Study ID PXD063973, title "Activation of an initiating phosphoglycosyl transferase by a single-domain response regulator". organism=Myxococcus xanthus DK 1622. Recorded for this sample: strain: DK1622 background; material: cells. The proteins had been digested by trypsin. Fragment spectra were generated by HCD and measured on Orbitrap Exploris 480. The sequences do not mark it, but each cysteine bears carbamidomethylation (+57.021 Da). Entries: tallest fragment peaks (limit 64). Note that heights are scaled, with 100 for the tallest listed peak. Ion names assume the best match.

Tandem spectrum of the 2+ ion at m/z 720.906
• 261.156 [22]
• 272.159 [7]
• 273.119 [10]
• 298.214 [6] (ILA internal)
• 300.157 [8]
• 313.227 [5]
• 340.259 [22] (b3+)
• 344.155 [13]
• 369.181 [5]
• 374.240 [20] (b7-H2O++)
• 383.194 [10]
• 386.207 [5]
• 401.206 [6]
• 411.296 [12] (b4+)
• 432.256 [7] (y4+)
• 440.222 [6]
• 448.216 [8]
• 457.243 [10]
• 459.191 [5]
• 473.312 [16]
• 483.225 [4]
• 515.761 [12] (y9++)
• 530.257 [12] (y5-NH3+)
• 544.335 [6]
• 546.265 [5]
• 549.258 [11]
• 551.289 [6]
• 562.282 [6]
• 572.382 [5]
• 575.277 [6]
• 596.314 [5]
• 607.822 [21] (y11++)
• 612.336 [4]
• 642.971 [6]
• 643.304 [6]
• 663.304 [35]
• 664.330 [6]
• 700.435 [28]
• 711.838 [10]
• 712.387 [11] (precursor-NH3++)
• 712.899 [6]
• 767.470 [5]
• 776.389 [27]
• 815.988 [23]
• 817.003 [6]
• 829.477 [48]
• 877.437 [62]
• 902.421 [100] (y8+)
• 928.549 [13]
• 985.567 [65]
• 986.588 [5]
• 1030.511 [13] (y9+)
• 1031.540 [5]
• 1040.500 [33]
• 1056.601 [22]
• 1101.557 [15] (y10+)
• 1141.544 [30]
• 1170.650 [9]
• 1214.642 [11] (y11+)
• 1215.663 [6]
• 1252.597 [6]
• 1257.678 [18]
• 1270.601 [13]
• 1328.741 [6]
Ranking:
#1 LILAKPEEDSLGR (prob. 0.90)
Explained intensity: 27%
Bonds covered: 5 of 12
Organism: Myxococcus xanthus
Probable co-eluting peptide: IASNAGVEGAVVINK (2+, m/z 721.40): 261.156 [y2+]; 272.159 [b3+]; 457.243 [b5+]; 700.435 [y7+]; 829.477 [y8+]; 928.549 [y9+]; 985.567 [y10+]; 1056.601 [y11+]; 1170.650 [y12+]; 1257.678 [y13+]